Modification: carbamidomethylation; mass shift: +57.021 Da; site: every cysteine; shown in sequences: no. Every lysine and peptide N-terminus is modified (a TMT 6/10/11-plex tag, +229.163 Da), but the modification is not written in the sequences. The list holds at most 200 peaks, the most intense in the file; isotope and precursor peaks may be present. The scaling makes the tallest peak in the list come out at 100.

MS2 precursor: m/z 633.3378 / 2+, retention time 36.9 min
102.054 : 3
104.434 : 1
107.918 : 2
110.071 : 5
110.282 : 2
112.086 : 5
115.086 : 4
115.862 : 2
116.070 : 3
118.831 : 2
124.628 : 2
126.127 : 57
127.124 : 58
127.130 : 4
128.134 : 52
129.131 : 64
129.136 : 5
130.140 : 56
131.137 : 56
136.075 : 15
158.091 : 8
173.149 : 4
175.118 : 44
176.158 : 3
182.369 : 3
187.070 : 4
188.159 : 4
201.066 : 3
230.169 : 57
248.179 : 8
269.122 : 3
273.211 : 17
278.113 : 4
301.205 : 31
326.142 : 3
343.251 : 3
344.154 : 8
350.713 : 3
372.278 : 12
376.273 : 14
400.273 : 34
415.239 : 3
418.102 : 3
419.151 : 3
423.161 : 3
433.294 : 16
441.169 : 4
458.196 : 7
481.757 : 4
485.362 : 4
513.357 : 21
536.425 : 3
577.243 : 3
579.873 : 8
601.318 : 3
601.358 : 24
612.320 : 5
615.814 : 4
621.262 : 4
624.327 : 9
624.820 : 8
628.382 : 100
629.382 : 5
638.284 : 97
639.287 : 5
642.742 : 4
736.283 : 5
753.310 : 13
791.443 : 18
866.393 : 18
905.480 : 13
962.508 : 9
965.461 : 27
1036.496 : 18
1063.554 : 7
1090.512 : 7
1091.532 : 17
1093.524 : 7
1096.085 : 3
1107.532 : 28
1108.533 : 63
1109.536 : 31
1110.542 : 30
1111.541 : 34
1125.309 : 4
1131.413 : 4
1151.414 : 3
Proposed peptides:
1. AVIDYNGER - almost certain, 99%
Modified residues: only the fixed ones
Elemental formula: C52[13C]4H89N14[15N]O18
Calculated monoisotopic mass: 1264.6615 Da
Error: -0.3 ppm
Explained intensity: 69%
Backbone bonds with an ion: 8 of 8
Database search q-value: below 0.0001
Annotation:
* 102.054 = E immonium
* 112.086 = R-17 immonium
* 126.127 = reporter ion
* 127.124 = reporter ion
* 127.130 = reporter ion
* 128.134 = reporter ion
* 129.131 = reporter ion
* 129.136 = reporter ion
* 130.140 = reporter ion
* 131.137 = reporter ion
* 136.075 = Y immonium
* 158.091 = y1-17
* 175.118 = y1
* 187.070 = internal GE
* 230.169 = intact tag
* 273.211 = a1
* 278.113 = internal YN
* 301.205 = b1
* 344.154 = y3-17
* 372.278 = a2
* 400.273 = b2
* 458.196 = y4-17
* 485.362 = a3
* 513.357 = b3
* 621.262 = y5-17
* 624.327 = parent-18^2+
* 624.820 = parent-17^2+
* 628.382 = b4
* 629.382 = b4 isotope
* 638.284 = y5
* 639.287 = y5 isotope
* 736.283 = y6-17
* 753.310 = y6
* 791.443 = b5
* 866.393 = y7
* 905.480 = b6
* 962.508 = b7
* 965.461 = y8

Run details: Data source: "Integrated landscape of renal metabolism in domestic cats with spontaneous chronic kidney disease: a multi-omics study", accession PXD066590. The sample material stems from Felis catus. Sample details: material: kidney cortex. Digestion: trypsin. Spectrometer: Orbitrap Fusion Lumos.